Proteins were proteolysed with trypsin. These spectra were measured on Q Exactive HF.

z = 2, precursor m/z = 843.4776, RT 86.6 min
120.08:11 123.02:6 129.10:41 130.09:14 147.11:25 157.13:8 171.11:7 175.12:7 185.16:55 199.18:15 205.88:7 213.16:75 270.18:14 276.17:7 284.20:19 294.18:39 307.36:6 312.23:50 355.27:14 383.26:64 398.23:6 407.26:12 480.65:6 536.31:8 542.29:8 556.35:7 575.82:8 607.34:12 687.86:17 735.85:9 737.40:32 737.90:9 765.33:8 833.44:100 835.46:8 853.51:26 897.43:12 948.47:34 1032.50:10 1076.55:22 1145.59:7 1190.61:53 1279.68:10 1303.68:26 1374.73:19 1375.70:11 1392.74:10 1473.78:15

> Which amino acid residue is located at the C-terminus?
Lysine [K].

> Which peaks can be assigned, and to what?
147.11 y1 +K, 294.18 y2 +F, 407.26 y3 +I, 536.31 y4 +E, 607.34 y5 +A, 833.44 y7 +PE, 948.47 y8 +D, 1076.55 y9 +K, 1190.61 y10 +N, 1303.68 y11 +I, 1374.73 y12 +A, 687.86 y12++, 1473.78 y13 +V, 737.40 y13++, 213.16 b2 +VI, 312.23 b3 +V, 383.26 b4 +A, 853.51 b8, 575.82 b11++ +PEA, 1279.68 b12 +E, 129.10 y1-H2O, 130.09 y1-NH3, 276.17 y2-H2O, 185.16 a2, 355.27 a4, 171.11 int. VA, 284.20 int. IVA, 120.08 imm F

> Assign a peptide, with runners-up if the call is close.
VIVAINKDPEAEIFK (0.99)

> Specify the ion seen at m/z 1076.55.
m/z 1076.55 corresponds to y9, i.e. the last 9 residues (KDPEAEIFK), charge 1+.

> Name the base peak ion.
m/z: 833.44 | Ion: y7 | Description: the last 7 residues (PEAEIFK), charge 1+

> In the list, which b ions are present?
b2, b3, b4, b8, b11 and b12.

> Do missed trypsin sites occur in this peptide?
1, on the C-terminal side of K7.